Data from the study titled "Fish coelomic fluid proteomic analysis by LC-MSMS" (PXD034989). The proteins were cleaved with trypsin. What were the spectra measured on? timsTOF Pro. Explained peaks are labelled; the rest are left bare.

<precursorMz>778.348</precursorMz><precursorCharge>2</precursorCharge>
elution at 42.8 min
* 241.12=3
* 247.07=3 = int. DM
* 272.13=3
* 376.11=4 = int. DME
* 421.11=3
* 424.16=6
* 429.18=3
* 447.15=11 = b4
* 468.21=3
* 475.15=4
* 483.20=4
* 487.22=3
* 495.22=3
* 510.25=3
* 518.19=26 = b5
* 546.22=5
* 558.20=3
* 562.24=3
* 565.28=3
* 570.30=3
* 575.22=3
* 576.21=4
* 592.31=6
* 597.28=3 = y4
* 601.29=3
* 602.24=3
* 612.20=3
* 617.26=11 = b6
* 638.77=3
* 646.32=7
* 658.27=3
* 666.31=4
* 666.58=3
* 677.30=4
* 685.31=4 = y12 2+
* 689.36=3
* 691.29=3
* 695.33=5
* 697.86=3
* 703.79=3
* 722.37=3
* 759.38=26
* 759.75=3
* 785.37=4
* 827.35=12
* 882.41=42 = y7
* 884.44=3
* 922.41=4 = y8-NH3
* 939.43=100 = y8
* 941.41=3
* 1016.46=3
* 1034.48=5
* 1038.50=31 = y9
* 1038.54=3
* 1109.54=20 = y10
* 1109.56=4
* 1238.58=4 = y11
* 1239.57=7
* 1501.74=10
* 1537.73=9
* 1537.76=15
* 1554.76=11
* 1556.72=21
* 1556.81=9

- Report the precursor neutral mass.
  It comes to 1554.681 Da, via (m/z − 1.00728) × 2.

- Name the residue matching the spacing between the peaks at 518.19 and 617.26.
  Difference 99.07, in line with valine (V) (residue mass 99.07).

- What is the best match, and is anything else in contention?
  ADMEAVGPSTYC[+57.0215]VR
Est. probability: 0.99